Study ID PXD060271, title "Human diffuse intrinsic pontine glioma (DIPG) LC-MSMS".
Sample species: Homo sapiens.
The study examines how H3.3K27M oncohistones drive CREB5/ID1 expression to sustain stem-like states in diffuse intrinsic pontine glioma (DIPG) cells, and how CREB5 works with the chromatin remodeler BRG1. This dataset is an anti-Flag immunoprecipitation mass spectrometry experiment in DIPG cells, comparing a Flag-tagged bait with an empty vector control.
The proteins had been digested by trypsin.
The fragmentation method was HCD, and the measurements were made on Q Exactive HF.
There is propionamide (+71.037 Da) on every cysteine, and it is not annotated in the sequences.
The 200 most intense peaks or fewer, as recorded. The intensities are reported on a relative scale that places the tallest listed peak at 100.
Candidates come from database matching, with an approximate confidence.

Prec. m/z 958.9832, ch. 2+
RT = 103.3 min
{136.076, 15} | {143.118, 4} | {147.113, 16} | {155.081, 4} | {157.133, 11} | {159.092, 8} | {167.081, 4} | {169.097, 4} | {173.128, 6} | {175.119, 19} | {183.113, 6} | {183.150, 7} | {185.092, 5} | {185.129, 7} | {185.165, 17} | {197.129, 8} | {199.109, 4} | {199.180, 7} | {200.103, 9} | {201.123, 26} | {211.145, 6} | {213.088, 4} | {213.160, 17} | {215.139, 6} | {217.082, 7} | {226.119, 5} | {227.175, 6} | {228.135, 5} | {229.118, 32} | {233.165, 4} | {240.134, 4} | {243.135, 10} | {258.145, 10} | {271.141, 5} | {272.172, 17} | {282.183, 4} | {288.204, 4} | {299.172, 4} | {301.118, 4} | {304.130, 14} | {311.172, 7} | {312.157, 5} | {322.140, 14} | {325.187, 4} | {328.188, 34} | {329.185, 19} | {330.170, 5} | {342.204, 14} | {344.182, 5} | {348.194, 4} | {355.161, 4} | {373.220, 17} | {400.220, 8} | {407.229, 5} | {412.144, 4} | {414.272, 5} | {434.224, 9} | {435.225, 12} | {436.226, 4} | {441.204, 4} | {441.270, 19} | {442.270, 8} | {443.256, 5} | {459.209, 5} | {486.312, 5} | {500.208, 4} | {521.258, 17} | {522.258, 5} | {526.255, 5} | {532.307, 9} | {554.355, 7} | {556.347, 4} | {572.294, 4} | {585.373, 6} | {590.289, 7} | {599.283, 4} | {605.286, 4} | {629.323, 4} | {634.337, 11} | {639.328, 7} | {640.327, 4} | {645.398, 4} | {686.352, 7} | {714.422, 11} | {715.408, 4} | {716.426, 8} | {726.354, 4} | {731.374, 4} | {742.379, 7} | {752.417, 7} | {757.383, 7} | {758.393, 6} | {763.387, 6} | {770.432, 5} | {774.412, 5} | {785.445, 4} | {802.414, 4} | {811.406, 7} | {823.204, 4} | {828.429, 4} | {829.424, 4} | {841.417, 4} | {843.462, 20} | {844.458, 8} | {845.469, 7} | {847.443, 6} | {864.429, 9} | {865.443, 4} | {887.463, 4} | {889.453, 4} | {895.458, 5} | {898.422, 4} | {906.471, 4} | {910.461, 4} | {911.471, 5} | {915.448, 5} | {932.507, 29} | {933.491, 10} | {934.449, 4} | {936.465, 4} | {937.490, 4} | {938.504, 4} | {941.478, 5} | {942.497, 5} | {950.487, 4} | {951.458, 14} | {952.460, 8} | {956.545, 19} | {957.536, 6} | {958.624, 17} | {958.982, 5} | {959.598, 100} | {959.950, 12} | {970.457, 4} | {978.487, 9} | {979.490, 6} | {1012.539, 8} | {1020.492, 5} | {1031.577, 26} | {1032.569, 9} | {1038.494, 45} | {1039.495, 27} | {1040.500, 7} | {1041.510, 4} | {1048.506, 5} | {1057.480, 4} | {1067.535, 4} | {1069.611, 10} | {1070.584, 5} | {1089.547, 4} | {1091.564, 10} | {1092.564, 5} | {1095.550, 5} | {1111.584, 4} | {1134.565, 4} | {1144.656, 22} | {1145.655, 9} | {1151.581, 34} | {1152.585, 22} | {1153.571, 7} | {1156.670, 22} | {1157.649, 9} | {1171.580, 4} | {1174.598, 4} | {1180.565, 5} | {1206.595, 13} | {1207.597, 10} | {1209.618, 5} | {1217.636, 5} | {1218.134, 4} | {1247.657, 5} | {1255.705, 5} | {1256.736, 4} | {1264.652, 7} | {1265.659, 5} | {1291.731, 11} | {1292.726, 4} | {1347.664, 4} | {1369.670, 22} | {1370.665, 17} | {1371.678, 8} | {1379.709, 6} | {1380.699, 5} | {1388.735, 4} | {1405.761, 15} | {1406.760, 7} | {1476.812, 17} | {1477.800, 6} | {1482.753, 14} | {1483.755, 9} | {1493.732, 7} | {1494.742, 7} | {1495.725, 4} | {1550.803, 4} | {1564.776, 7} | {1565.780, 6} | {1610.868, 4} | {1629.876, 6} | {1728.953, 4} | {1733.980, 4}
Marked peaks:
175.119,y(1) +R
847.443,y(7)
978.487,y(8) +M
1091.564,y(9) +I
1206.595,y(10) +D
1369.670,y(11) +Y
1482.753,y(12) +I
322.140,b(3) +SSF
435.225,b(4) +I
906.471,y(15)-H2O(2+)
304.130,b(3)-H2O
407.229,a(4)
958.982,precursor(2+)
136.076,imm. Y
436.226,b(4) iso1
979.490,y(8) iso1
1092.564,y(9) iso1
1207.597,y(10) iso1
1370.665,y(11) iso1
1371.678,y(11) iso2
1483.755,y(12) iso1
Candidate sequences:
  SSFIIYDIMNELMGKR [very likely]
Mods: none; Elemental formula: C85H137N21O25S2; Bonds covered: 8 of 15; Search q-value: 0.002; Protein match: Small ribosomal subunit protein mS39 (PTCD3, Q96EY7); Residues: 389-404; Protein's organism: Homo sapiens; Residues the ladder does not order: S1-F3, N10-K15